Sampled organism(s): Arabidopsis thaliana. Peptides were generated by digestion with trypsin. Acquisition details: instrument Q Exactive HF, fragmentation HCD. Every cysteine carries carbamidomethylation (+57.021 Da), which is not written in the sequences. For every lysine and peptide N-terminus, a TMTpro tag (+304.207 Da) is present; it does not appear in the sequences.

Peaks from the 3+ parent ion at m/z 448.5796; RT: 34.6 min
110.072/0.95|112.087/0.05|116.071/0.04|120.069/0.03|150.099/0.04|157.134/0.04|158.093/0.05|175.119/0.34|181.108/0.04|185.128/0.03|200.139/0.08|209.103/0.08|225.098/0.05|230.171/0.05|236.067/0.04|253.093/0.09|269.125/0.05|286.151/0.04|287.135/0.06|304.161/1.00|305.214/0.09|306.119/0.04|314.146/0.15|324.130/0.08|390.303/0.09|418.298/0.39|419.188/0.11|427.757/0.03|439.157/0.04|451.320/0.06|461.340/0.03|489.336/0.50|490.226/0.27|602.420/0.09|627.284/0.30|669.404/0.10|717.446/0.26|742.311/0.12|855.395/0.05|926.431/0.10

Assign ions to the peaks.
ion	m/z
y2	304.161
H immonium	110.072
b2	489.336
b1	418.298
y1	175.119
y5	627.284
y4	490.226
b4	717.446
y5^2	314.146
y6	742.311
y3	419.188
y8	926.431
a1	390.303
whole tag	305.214
int(DH)	253.093
b3	602.420
int(DHA)	324.130
int(HA)	209.103
y2-17	287.135
y1-17	158.093
y7	855.395
int(DH-28)	225.098
R-17 immonium	112.087
int(HA-28)	181.108
y2-18	286.151
int(AL-28)	157.134
int(DHAD)	439.157
a2	461.340
b5^2	427.757
int(AL)	185.128

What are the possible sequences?
LALDHADER - 0.99

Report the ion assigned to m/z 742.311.
The ion y6 accounts for m/z 742.311: the last 6 residues (DHADER), charge 1+.

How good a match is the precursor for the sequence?
The calculated m/z equals 448.5795; accordingly, the error equals +0.3 ppm.

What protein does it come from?
Arginine--tRNA ligase, chloroplastic/mitochondrial (EMB1027, O23247), residues 554 to 562 (not unique: other genes encoding it, 3).

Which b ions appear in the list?
b1, b2, b3, b4 and b5.